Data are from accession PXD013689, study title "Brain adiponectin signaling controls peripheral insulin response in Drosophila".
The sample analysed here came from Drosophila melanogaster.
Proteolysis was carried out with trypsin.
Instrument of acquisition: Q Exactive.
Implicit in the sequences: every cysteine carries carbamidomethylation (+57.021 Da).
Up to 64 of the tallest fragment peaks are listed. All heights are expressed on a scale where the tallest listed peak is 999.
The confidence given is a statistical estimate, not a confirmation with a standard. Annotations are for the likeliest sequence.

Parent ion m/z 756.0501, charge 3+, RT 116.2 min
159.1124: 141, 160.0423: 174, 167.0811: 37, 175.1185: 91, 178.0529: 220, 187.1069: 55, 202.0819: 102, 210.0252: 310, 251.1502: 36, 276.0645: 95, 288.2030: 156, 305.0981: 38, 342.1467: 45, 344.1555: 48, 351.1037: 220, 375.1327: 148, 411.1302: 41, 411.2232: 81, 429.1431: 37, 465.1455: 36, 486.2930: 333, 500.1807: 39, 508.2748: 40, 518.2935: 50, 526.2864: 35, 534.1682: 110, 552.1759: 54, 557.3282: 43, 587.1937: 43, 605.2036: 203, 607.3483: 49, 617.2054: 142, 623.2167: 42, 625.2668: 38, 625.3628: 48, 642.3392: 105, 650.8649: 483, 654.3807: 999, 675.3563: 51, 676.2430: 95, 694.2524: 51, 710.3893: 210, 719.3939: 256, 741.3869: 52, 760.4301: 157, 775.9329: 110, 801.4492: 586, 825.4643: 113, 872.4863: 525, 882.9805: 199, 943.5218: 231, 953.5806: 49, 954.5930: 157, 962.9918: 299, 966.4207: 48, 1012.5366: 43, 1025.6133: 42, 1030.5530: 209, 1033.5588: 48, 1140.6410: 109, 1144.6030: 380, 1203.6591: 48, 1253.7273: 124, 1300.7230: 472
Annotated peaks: 175.1185: y(1)+ +R; 288.2030: y(2)+ +I; 518.2935: y(4)+ +TE; 760.4301: y(6)+ +NK; 1033.5588: y(9)+ +SSV; 1203.6591: y(11)+ +GL; 1300.7230: y(12)+ +P; 650.8649: y(12)++; 719.3939: y(13)++ +H; 775.9329: y(14)++ +L; 825.4643: y(15)++ +V; 882.9805: y(16)++ +D; 962.9918: y(17)++ +C; 1012.5366: y(18)++ +V; 675.3563: y(18)+++; 342.1467: b(3)+ +[-17.0265]-QMV; 617.2054: b(5)+ +CD; 966.4207: b(8)+ +VLH; 508.2748: y(9)-H2O++; 710.3893: y(13)-H2O++; 375.1327: int. VCD
Assignment: [-17.0265]-QMVCDVLHPGLSSVNKTEIR
Probability: 0.99
Chemical formula: C96H160N28O31S2; Monoisotopic mass: 2265.1246 Da; Precursor mass error: +1.7 ppm; Bond coverage: 13 of 19; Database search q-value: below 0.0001; Protein: 40S ribosomal protein S24 (RpS24, Q9W229); Protein's organism: Drosophila melanogaster; Observed mass: 2265.128 Da